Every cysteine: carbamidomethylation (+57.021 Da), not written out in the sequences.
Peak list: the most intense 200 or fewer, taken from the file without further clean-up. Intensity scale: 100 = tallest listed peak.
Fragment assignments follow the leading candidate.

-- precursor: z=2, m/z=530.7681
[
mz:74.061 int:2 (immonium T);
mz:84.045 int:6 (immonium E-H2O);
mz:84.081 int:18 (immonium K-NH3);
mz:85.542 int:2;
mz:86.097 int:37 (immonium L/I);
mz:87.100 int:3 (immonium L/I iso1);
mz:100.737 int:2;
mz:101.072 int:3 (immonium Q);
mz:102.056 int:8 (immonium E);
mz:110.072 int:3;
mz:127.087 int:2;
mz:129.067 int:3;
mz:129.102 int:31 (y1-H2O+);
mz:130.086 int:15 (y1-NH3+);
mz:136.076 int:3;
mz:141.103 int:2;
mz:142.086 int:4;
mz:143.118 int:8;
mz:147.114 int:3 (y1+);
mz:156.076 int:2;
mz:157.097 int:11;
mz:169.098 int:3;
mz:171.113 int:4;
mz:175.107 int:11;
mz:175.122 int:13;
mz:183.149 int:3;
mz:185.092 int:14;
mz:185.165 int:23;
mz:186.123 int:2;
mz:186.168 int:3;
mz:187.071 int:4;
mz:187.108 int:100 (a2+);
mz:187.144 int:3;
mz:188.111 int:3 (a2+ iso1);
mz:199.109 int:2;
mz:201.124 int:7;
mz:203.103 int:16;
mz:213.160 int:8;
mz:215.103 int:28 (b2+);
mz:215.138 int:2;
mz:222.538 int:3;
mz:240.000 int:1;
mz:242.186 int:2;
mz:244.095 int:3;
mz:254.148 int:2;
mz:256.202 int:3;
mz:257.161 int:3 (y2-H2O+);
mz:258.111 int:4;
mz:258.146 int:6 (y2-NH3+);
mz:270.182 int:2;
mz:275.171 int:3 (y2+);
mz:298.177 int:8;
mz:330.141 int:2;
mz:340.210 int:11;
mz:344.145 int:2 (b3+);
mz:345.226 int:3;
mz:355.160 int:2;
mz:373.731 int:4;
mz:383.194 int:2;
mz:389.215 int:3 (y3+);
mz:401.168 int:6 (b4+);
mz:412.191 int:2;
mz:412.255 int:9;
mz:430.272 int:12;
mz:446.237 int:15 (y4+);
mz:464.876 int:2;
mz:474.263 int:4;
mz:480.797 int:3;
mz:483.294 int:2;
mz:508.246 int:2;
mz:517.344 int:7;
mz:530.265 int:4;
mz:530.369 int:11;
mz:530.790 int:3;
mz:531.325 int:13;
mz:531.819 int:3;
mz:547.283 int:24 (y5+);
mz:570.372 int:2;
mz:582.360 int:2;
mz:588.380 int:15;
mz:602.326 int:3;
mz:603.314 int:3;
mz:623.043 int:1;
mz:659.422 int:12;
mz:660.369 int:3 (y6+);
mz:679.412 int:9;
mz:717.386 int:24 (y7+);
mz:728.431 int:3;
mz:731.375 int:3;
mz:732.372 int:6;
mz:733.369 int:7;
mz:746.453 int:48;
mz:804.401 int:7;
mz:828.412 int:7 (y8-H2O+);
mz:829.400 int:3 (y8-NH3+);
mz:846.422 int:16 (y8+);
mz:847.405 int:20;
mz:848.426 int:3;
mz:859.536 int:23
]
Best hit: DVEGLTGNQK, probability 99%
PTMs: none | Calculated mass: 1059.5197 Da | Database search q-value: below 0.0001 | Protein match: Leukotriene A(4) hydrolase (BJF96_g2708, A0A2J8CB68) | Protein positions: 486-495 | Taxon: Verticillium dahliae | Neutral mass: 1059.522 Da | Stretches of unproven order: D1-V2

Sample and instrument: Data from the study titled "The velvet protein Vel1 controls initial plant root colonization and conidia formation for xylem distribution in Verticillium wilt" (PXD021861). Species of origin: Verticillium dahliae JR2. Conditions of this sample: strain: JR2; material: mycelium; medium: potato dextrose medium; time: 72 h growth; extract: GFP-Trap affinity pull-down. Digest: trypsin. Spectra were acquired on Q Exactive HF. Processing: isotope clusters collapsed and converted to charge 1; other peaks left as measured.